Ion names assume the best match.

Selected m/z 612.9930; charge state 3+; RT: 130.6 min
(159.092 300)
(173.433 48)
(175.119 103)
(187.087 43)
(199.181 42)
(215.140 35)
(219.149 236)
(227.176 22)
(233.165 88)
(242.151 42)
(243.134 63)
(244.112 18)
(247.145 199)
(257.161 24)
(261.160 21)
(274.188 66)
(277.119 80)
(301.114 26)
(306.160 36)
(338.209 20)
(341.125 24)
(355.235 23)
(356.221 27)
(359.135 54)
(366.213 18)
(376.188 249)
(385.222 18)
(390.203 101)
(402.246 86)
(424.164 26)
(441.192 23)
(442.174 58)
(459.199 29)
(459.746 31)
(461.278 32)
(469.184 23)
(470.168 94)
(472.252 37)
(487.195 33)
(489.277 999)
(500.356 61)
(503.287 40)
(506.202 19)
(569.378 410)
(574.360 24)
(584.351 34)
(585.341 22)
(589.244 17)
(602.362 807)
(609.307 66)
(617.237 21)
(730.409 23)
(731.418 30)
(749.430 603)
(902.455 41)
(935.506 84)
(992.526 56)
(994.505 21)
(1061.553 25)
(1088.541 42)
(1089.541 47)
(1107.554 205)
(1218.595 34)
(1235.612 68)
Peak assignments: 175.119: y(1) | 274.188: y(2) | 402.246: y(3) | 749.430: y(6) | 935.506: y(7) | 992.526: y(8) | 1107.554: y(9) | 247.145: b(2) | 376.188: b(3) | 489.277: b(4) | 602.362: b(5) | 730.409: b(6) | 902.455: b(8) | 1088.541: b(9) | 1235.612: b(10) | 257.161: y(2)-NH3 | 385.222: y(3)-NH3 | 472.252: y(4)-NH3 | 585.341: y(5)-NH3 | 366.213: y(6)-H2O++ | 459.746: y(7)-NH3++ | 1089.541: y(9)-H2O | 609.307: y(10)-H2O++ | 584.351: b(5)-H2O | 1218.595: b(10)-NH3 | 219.149: a(2) | 461.278: a(4) | 574.360: a(5) | 199.181: internal-LI-CO | 215.140: internal-EL-CO | 227.176: internal-LI | 233.165: internal-FL-CO | 242.151: internal-IQ | 243.134: internal-EL | 244.112: internal-GW | 261.160: internal-FL | 277.119: internal-FE | 301.114: internal-QN[Deamidated]G | 338.209: internal-ELI-H2O | 355.235: internal-LIQ | 356.221: internal-ELI | 359.135: internal-N[Deamidated]GW | 390.203: internal-FEL | 487.195: internal-QN[Deamidated]GW | 503.287: internal-FELI | 506.202: internal-N[Deamidated]GWF | 159.092: immonium W
Best candidate: VFELIQN[Deamidated]GWFLSQVR
Match probability: 99%
Runners-up: -
Calculated mass: 1835.9570 Da; Precursor error: +0.1 ppm; Protein: Alpha-1B-glycoprotein (A1bg, Q19LI2); Taxon: Mus musculus; Order taken from the database: V1-F2, L11-S12

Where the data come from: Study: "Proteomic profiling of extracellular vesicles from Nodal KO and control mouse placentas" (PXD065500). The sample under study is from Mus musculus. Extracellular vesicles were isolated from embryonic day 10.5 placentas of control mice and mice with a uterine-specific Nodal knockout. Proteomes of the vesicles were compared to see whether they reflect impaired placentation and midgestational pregnancy complications. Protease: trypsin. Mass spectrometer used: Orbitrap Fusion.